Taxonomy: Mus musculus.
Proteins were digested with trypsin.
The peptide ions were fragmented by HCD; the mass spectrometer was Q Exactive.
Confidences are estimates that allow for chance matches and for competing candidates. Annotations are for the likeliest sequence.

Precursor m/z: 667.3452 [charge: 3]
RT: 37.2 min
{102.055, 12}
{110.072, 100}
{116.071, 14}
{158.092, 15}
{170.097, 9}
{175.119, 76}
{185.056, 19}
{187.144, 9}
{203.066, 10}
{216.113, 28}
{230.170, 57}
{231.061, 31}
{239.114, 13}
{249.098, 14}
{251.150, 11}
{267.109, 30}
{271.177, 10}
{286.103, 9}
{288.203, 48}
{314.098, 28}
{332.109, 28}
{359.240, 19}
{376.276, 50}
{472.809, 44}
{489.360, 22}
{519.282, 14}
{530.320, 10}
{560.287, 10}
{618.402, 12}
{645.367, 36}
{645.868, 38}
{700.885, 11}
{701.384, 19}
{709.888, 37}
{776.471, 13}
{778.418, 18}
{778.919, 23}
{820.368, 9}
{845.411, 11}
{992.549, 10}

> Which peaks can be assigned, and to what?
y1 +R = 175.119, y2 +I = 288.203, y3 +A = 359.240, y6++ +VK(+229.16)E = 472.809, y7++ +D = 530.320, y9++ +TE = 645.367, y10++ +E = 709.888, y11++ +H = 778.418, b2 +DD = 231.061, b3 +T = 332.109, y1-NH3 = 158.092, y2-NH3 = 271.177, y10-H2O++ = 700.885, b3-H2O = 314.098, a2 = 203.066, int. HE-CO = 239.114, int. HE-H2O = 249.098, int. LH = 251.150, int. HE = 267.109, imm(E) = 102.055, imm(H) = 110.072, tag ion = 230.170, y9++ 13C = 645.868, y10-H2O++ 13C = 701.384, y11++ 13C = 778.919

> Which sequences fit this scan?
DDTLHETEDVK(+229.16)EAIR
Confidence in the match: very strong, 99%

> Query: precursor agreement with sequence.
Taking 667.3426 as the calculated m/z, the error equals +3.8 ppm.

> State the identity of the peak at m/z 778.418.
Ion y11++ is the peak at m/z 778.418: the last 11 residues (HETEDVKEAIR), charge 2+.

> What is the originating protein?
Cytochrome b-c1 complex subunit 7 (Uqcrb, Q9D855), residues 35 to 49.